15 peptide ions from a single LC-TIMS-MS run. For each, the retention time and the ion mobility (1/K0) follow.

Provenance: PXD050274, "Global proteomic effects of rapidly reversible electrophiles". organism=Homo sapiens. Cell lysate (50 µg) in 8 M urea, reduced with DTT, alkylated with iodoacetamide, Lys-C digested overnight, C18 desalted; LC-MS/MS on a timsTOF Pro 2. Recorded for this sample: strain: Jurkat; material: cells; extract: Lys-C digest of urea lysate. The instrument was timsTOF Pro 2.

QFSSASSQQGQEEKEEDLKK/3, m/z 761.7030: 16.6 min, 1/K0 0.942
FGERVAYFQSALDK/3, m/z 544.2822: 31.5 min, 1/K0 0.777
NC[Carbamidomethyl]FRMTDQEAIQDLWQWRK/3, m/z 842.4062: 38.6 min, 1/K0 1.035
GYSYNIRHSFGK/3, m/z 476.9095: 22.2 min, 1/K0 0.763
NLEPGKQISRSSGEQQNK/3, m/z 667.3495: 15.4 min, 1/K0 0.863
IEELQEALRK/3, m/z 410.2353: 24.7 min, 1/K0 0.728
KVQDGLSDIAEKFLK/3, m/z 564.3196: 37.6 min, 1/K0 0.841
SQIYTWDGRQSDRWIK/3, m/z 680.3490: 29.0 min, 1/K0 0.922
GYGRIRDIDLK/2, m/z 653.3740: 23.0 min, 1/K0 0.980
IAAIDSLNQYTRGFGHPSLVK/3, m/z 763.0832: 35.9 min, 1/K0 1.003
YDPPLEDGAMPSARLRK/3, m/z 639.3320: 26.0 min, 1/K0 0.846
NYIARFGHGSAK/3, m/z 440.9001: 18.7 min, 1/K0 0.754
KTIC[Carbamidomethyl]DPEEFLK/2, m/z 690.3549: 29.1 min, 1/K0 1.018
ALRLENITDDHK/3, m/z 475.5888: 23.3 min, 1/K0 0.776
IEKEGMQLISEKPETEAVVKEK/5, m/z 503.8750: 25.3 min, 1/K0 0.839